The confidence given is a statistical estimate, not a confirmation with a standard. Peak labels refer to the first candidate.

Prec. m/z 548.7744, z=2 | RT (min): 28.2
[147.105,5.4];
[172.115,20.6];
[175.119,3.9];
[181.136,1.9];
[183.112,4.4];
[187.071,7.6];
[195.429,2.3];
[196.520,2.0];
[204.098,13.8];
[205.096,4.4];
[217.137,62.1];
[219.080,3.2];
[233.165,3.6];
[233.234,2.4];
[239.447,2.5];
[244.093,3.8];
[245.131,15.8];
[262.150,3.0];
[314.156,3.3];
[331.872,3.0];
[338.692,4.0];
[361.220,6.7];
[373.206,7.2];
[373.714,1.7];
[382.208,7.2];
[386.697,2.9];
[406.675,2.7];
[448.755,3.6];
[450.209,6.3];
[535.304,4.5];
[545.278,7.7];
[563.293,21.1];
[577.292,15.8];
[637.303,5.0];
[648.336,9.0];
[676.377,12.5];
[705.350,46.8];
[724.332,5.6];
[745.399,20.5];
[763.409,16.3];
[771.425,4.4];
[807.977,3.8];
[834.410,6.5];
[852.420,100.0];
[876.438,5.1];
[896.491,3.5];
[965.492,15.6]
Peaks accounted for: y1 (175.119); FG internal (205.096); a2 (217.137); b2 (245.131); y2 (262.150); y3 (361.220); y5 (577.292); y6 (648.336); y7 (705.350); y8-H2O (834.410); y8 (852.420); y9 (965.492)
Top candidate: MIFGASEVSR (99%)
Formula: C47H77N13O15S
Monoisotopic mass: 1095.5383 Da
Precursor error: -3.7 ppm
Explained intensity: 56%
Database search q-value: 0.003
Measured neutral mass: 1095.534 Da
Specificity: one end was not made by the enzyme
Residues whose order the peaks leave open: S6-E7

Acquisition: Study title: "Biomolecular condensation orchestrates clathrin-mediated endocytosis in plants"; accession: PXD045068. The origin of the sample is Arabidopsis thaliana. Sample details: strain: PSB-D; material: cell suspension culture. Digestion was done with trypsin. The mass spectrometer was Q Exactive.